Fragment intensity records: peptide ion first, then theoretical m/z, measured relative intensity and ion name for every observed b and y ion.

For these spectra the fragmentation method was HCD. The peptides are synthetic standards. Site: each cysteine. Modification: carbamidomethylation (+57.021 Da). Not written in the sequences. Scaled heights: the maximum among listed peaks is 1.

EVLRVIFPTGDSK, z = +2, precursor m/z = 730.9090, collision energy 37
234.1448/1.00 y2
857.5244/0.89 b7
1227.6732/0.83 b11
604.2937/0.56 y6
710.4559/0.47 b6
147.1128/0.34 y1
498.3035/0.26 b4
406.1932/0.25 y4
751.3621/0.19 y7
597.3719/0.18 b5
349.1718/0.13 y3
507.2409/0.13 y5
229.1183/0.11 b2
1055.6248/0.08 b9
1112.6462/0.08 b10
1314.7052/0.06 b12
864.4462/0.05 y8
963.5146/0.05 y9
954.5771/0.03 b8
1119.6157/0.03 y10
1232.6997/0.03 y11
342.2024/0.01 b3
429.2658/0.01 b7²⁺
666.3877/0.01 y12²⁺

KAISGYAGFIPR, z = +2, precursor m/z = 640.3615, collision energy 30
967.4996/1.00 y9
1080.5836/0.56 y10
1151.6207/0.49 y11
880.4676/0.42 y8
660.3828/0.22 y6
313.2234/0.19 b3
589.3456/0.17 y5
272.1717/0.16 y2
200.1394/0.15 b2
823.4461/0.14 y7
400.2554/0.07 b4
1008.5513/0.07 b10
385.2558/0.05 y3
620.3402/0.05 b6
895.4672/0.05 b9
175.1190/0.04 y1
691.3774/0.04 b7
457.2769/0.03 b5
532.3242/0.02 y4

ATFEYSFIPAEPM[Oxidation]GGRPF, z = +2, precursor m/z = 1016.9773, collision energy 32
1074.5037/1.00 y10
777.3712/0.24 y7
1187.5878/0.12 y11
449.2031/0.11 b4
1421.6882/0.09 y13
1334.6561/0.06 y12
533.2831/0.04 y5
699.2985/0.04 b6
173.0921/0.03 b2
263.1390/0.03 y2
320.1605/0.03 b3
612.2664/0.03 b5
846.3668/0.03 b7
977.4509/0.03 y9
1056.5037/0.03 b9
419.2401/0.02 y3
537.7555/0.02 y10²⁺
906.4138/0.02 y8
1584.7516/0.02 y14
476.2616/0.01 y4
959.4509/0.01 b8

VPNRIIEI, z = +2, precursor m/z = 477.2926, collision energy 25
427.7584/1.00 y7²⁺
854.5094/0.35 y7
693.4406/0.28 b6
411.7452/0.25 b7²⁺
822.4832/0.22 b7
757.4567/0.15 y6
132.1019/0.13 y1
580.3566/0.09 b5
197.1284/0.07 b2
261.1445/0.07 y2
347.2239/0.05 b6²⁺
290.6819/0.02 b5²⁺
467.2725/0.02 b4
374.2286/0.01 y3
643.4138/0.01 y5

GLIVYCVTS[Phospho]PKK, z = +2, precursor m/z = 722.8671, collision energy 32
284.1969/1.00 b3
1062.4690/0.71 y8
1161.5374/0.37 y9
899.4056/0.26 y7
372.2605/0.25 y3
171.1128/0.24 b2
147.1128/0.18 y1
383.2653/0.17 b4
640.3066/0.10 y5
739.3750/0.10 y6
539.2589/0.07 y4
581.2723/0.06 y9²⁺
1274.6215/0.06 y10
694.3564/0.04 y11²⁺

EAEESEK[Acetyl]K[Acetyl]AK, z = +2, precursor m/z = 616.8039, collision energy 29
774.4356/1.00 y6
903.4782/0.54 y7
558.3610/0.40 y4
388.2554/0.35 y3
687.4036/0.35 y5
1032.5208/0.30 y8
201.0870/0.26 b2
218.1499/0.25 y2
147.1128/0.22 y1
330.1296/0.11 b3
387.7214/0.11 y6²⁺
452.2427/0.06 y7²⁺
516.7640/0.03 y8²⁺
552.2826/0.03 y9²⁺
1103.5579/0.03 y9
1086.4950/0.02 b9
344.2054/0.01 y5²⁺
459.1722/0.01 b4